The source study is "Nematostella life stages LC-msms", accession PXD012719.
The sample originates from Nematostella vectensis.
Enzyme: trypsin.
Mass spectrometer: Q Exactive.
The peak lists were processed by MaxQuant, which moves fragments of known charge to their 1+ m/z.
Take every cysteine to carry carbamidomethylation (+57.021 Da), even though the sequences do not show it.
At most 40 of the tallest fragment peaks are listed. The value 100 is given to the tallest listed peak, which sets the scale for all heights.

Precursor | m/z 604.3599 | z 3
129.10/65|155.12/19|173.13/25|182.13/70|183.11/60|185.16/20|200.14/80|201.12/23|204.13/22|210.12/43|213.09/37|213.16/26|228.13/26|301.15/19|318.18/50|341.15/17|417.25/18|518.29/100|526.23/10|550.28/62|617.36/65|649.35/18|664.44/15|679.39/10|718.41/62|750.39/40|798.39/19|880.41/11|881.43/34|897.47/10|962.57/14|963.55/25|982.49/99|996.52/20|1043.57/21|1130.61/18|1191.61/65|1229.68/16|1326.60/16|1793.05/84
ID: QVIIKVSPDLTVTVNGK, 99%
Precursor mass error: +0.8 ppm | From protein: Vitellogenin (NEMVEDRAFT_v1g205229, A7S177) | Protein's organism: Nematostella vectensis | Measured neutral mass: 1810.058 Da
Fragment matches:
129.10  y1-H2O
173.13  internal TV-CO
183.11  internal TV-H2O
185.16  internal VI-CO
200.14  a2
201.12  internal TV
204.13  y2
210.12  b2-H2O
213.09  internal PD
213.16  internal VI
228.13  b2
301.15  y3-NH3
318.18  y3
417.25  y4
518.29  y5
617.36  y6
664.44  b6-NH3
679.39  y13²⁺
718.41  y7
962.57  b9-H2O
963.55  b9-NH3
1043.57  y10
1130.61  y11
1229.68  y12